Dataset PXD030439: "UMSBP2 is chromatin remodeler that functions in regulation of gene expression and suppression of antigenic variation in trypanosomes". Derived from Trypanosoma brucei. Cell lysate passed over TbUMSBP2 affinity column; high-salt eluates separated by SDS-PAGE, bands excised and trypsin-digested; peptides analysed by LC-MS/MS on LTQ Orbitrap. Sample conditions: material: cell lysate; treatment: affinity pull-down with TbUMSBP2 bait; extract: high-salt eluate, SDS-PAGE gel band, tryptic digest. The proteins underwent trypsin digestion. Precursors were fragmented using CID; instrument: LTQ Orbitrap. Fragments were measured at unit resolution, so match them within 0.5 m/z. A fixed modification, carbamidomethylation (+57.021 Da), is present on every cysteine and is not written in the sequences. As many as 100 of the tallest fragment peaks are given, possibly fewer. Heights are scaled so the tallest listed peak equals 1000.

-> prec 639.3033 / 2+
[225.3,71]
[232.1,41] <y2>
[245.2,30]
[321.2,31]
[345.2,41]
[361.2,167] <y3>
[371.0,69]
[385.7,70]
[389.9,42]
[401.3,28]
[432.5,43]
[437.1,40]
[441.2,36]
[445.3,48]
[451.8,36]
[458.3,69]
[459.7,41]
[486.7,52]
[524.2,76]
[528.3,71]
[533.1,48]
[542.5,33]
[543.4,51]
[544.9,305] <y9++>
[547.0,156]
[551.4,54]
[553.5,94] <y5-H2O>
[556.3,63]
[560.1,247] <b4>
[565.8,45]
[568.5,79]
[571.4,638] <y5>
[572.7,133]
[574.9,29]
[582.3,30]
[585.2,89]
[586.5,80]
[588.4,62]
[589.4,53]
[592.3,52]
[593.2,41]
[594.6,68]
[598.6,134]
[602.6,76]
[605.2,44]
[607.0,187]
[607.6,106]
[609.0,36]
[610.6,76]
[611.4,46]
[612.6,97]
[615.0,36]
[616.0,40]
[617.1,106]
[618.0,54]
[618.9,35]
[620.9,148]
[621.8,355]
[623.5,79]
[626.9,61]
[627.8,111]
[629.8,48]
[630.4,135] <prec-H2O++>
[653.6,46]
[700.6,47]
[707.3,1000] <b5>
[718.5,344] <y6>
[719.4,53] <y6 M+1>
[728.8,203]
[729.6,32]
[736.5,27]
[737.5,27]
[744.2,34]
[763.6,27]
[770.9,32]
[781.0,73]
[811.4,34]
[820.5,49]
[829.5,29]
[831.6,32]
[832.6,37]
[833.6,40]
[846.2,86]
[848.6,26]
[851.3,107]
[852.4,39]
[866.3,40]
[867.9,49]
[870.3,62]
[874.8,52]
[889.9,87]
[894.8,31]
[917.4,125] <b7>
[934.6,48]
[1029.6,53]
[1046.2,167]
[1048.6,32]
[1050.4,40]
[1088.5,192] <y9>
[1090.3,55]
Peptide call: [Acetyl]-M[Oxidation]NQQFPIEGR
Conf.: confident, 98%
Modifications: acetylation on the N-terminus and oxidation on M1
Chemical formula: C54H84N16O18S
Mass error: +3.9 ppm
Matched intensity: 37%
Bonds covered: 5 of 9
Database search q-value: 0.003
Protein match: Retrotransposon hot spot (RHS) protein, putative retrotransposon hot spot protein 4 (RHS4), putative (TB927.1.120, Q8IFI8)
Neutral mass: 1276.592 Da